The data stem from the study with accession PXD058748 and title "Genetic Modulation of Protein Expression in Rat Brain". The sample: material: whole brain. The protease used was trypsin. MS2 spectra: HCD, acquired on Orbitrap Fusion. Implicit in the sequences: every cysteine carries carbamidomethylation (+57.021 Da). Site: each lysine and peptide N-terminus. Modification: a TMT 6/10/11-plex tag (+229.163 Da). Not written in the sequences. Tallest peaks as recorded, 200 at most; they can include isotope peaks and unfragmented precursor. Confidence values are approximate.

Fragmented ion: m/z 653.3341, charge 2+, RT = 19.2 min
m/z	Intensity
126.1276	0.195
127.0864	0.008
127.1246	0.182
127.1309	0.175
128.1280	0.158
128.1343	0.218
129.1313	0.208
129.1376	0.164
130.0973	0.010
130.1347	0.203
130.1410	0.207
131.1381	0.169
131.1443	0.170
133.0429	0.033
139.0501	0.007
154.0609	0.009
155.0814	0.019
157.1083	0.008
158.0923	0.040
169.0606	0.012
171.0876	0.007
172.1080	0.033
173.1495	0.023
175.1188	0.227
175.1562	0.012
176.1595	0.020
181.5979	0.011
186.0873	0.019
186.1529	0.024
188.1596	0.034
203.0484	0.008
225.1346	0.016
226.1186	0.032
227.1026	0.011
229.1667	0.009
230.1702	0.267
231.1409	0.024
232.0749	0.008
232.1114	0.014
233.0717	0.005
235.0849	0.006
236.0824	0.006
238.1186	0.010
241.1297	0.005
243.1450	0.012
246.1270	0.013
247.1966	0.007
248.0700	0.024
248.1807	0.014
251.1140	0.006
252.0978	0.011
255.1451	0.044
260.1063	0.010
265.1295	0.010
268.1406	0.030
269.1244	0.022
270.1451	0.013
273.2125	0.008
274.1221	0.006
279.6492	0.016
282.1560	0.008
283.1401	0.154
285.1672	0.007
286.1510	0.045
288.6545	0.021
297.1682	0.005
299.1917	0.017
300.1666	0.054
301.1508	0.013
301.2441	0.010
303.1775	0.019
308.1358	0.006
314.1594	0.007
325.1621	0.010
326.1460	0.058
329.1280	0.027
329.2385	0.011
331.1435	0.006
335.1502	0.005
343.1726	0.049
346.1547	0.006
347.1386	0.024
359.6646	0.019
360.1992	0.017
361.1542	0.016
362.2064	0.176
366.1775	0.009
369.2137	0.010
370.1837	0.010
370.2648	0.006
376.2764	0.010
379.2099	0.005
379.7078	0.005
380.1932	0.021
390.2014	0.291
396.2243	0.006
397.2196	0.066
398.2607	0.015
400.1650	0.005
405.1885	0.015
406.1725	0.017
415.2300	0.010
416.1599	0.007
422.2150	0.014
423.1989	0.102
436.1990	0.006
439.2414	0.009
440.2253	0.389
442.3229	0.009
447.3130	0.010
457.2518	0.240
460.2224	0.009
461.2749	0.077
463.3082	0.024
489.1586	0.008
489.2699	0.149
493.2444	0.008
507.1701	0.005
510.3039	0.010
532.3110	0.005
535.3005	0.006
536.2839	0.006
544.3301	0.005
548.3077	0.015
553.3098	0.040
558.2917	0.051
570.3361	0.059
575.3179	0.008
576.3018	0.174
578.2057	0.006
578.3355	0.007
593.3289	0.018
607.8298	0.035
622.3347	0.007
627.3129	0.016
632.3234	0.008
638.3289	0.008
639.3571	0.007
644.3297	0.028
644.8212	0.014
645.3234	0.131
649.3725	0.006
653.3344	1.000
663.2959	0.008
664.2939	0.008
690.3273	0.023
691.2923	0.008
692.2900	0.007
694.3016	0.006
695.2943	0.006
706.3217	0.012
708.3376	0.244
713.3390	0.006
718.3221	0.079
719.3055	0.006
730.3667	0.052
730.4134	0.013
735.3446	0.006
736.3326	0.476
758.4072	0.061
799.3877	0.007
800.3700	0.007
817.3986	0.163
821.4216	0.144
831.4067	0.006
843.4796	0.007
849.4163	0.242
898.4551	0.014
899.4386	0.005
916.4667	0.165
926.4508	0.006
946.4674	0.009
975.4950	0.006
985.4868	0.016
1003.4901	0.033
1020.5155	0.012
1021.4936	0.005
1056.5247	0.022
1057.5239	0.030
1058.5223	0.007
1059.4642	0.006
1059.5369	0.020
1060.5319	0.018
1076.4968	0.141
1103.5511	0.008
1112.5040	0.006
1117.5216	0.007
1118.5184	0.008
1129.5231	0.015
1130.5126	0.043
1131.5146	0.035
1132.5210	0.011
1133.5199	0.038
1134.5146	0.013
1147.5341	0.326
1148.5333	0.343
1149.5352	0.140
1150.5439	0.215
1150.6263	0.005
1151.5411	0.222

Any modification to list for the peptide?
No modifications to list.

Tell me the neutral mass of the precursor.
1304.654 Da; that is (m/z − 1.00728) times 2.

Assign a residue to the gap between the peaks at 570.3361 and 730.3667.
The peaks are 160.0306 apart, matching cysteine (C) with carbamidomethylation with residue mass 160.0306.

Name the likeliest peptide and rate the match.
* CVSCLPGQR	99%

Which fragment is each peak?
175.12 y1, 303.18 y2, 360.20 y3, 457.25 y4, 570.34 y5, 730.37 y6, 817.40 y7, 916.47 y8, 390.20 b1, 489.27 b2, 576.30 b3, 736.33 b4, 849.42 b5, 946.47 b6, 1003.49 b7, 157.11 y1-H2O, 158.09 y1-NH3, 285.17 y2-H2O, 286.15 y2-NH3, 343.17 y3-NH3, 439.24 y4-H2O, 440.23 y4-NH3, 553.31 y5-NH3, 713.34 y6-NH3, 799.39 y7-H2O, 800.37 y7-NH3, 898.46 y8-H2O, 899.44 y8-NH3, 558.29 b3-H2O, 718.32 b4-H2O, 831.41 b5-H2O, 985.49 b7-H2O, 362.21 a1, 461.27 a2, 548.31 a3, 708.34 a4, 821.42 a5, 975.50 a7, 644.33 precursor-H2O^2+, 644.82 precursor-NH3^2+, 653.33 precursor^2+, 127.09 int. PG-CO, 155.08 int. PG, 186.09 int. GQ, 246.13 int. CL-CO, 248.07 int. SC, 274.12 int. CL, 283.14 int. PGQ, 329.13 int. VSC-H2O, 347.14 int. VSC, 361.15 int. SCL, 396.22 int. LPGQ, 460.22 int. VSCL, 133.04 immonium C(cam), 230.17 tag ion, 126.13 tag reporter, 127.12 tag reporter, 127.13 tag reporter, 128.13 tag reporter, 128.13 tag reporter, 129.13 tag reporter, 129.14 tag reporter, 130.13 tag reporter, 130.14 tag reporter, 131.14 tag reporter, 131.14 tag reporter

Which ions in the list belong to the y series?
y1, y2, y3, y4, y5, y6, y7 and y8.

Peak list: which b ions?
b1, b2, b3, b4, b5, b6 and b7.